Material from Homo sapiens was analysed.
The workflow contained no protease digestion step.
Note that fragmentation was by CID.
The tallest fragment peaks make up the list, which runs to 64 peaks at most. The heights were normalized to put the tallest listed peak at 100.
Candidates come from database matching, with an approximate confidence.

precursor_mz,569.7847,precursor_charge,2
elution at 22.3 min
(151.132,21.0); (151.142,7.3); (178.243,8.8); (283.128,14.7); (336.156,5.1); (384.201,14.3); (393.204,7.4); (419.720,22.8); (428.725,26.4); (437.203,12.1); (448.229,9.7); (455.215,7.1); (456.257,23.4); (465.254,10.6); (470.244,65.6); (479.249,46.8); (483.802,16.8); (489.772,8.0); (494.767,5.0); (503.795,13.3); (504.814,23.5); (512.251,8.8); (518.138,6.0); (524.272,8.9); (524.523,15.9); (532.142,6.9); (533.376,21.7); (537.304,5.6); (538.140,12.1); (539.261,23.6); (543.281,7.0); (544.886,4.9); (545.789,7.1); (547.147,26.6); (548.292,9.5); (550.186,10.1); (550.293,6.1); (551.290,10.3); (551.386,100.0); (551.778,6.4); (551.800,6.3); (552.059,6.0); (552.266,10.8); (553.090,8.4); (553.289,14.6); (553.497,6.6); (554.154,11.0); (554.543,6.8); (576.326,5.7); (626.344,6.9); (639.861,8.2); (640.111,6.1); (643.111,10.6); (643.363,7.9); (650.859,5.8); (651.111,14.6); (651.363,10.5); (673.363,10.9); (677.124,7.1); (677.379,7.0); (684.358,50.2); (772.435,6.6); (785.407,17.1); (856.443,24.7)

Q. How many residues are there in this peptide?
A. 9 residues in total.

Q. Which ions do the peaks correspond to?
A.
470.244	b8-H2O^2
684.358	b5
479.249	b8^2
428.725	b7^2
856.443	b7
419.720	b7-H2O^2
785.407	b6
283.128	y2
384.201	b6-H2O^2
437.203	y4-H2O
393.204	b6^2
455.215	y4
550.293	y5-H2O
336.156	y3-H2O

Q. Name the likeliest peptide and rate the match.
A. RYNHITATY
Posterior probability: 95%

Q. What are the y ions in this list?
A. y2 and y4.

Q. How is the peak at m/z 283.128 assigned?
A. The peak at m/z 283.128 belongs to y2, i.e. the last 2 residues (TY), charge 1+.